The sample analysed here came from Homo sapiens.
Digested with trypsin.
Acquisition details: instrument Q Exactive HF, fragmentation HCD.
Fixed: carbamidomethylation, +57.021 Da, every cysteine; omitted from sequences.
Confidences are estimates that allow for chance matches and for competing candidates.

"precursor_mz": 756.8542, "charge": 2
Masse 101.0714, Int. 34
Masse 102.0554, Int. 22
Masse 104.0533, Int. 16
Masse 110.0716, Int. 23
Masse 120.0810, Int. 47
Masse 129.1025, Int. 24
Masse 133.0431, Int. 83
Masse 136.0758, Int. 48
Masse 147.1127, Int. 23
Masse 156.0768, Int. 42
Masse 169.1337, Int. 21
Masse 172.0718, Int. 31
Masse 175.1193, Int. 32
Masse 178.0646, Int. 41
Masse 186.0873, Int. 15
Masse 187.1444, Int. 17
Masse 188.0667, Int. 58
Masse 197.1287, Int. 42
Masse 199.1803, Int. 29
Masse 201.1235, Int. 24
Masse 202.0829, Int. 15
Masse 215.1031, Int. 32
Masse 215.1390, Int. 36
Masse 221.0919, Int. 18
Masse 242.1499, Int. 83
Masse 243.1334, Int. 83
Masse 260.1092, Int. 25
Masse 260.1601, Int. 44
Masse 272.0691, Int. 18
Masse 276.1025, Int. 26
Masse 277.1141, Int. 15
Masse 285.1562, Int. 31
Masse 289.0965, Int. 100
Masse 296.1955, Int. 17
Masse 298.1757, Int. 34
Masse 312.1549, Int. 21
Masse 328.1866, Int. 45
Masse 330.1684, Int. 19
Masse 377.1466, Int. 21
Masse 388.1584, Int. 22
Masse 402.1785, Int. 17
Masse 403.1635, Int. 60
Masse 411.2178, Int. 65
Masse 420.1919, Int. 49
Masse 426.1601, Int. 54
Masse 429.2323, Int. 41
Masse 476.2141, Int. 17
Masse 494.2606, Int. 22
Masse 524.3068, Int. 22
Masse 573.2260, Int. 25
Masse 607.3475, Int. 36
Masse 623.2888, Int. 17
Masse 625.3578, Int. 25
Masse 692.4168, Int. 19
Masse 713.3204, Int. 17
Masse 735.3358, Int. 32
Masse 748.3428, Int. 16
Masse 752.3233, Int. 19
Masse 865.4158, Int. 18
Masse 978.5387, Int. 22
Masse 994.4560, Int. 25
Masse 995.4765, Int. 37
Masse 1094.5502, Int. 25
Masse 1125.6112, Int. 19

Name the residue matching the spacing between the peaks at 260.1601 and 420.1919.
The residue matching the gap of 160.0318 is cysteine (C) with carbamidomethylation, residue mass 160.0306.

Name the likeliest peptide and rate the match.
VTM(+15.99)QFELEVCQL (prob. 0.99)

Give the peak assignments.
260.1601	y2
420.1919	y3
201.1235	b2
476.2141	b4
623.2888	b5
752.3233	b6
865.4158	b7
994.4560	b8
242.1499	y2-H2O
243.1334	y2-NH3
402.1785	y3-H2O
403.1635	y3-NH3
748.3428	precursor-NH3++
377.1466	int. TM(+15.99)Q
101.0714	immonium Q
102.0554	immonium E
104.0533	immonium M
120.0810	immonium F
133.0431	immonium C(cam)

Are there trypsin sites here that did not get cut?
No missed sites.

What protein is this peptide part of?
Maternal embryonic leucine zipper kinase (MELK, Q14680), residues 607 to 618.

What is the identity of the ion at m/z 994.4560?
The identity of the m/z 994.4560 peak is b8: the first 8 residues (VTMQFELE), charge 1+.

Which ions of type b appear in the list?
b2, b4, b5, b6, b7 and b8.